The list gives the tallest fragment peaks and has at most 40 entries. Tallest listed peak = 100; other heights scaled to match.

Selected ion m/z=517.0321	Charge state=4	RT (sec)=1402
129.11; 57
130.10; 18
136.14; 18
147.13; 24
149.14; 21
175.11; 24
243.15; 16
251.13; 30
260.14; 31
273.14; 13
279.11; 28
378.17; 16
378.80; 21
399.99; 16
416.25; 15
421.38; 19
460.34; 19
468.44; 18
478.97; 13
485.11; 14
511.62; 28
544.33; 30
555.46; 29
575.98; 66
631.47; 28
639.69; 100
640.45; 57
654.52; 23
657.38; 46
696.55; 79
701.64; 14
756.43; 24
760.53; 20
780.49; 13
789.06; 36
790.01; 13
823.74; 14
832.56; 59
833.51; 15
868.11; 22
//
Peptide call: unknown
Precursor neutral mass: 2064.099 Da

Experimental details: Protein cleavage by trypsin. Acquired on Orbitrap Fusion with HCD. The fragment scans are low resolution (about ±0.5 m/z).